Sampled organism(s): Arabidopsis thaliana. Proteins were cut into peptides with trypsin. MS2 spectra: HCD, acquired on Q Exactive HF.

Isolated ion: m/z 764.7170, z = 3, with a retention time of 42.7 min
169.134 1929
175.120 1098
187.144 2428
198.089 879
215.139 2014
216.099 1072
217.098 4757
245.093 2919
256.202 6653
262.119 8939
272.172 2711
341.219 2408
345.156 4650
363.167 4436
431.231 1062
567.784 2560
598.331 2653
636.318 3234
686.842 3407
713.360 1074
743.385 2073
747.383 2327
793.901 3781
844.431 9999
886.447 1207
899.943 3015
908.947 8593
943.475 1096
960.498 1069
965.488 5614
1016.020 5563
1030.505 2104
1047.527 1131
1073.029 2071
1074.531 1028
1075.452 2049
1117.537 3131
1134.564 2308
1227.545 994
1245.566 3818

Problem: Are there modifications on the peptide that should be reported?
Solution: None to report.

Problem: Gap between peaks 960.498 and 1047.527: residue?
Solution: The difference is 87.029, which corresponds to serine (S), residue mass 87.032.

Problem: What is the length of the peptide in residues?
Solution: 21 residues in total.

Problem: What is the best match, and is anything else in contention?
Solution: FNTLETTLTHSSGPASYGRPR - near certain, 99%

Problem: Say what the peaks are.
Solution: 844.431 -> y16++; 262.119 -> b2; 908.947 -> y17++; 965.488 -> y18++; 1016.020 -> y19++; 345.156 -> b3-H2O; 363.167 -> b3; 793.901 -> y15++; 686.842 -> y13++; 636.318 -> y12++; 1117.537 -> y11-NH3; 899.943 -> y17-H2O++; 245.093 -> b2-NH3; 272.172 -> y2; 567.784 -> y11++; 187.144 -> internal TL-CO; 1134.564 -> y11; 1030.505 -> y10-NH3; 743.385 -> y14++; 1073.029 -> y20++; 215.139 -> internal TL; 886.447 -> y8-NH3; 1047.527 -> y10; 175.120 -> y1; 943.475 -> y9-NH3; 216.099 -> internal NT; 960.498 -> y9; 198.089 -> internal NT-H2O

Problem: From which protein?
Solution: 12S seed storage protein CRA1 (CRA1, P15455), residues 448 to 468 (not unique: other genes encoding it, 3).

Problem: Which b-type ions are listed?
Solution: b2 and b3.

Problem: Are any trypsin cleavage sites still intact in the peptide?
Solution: It has none.

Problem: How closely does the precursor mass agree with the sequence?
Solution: Calculation gives m/z 764.7171, hence an error of -0.1 ppm.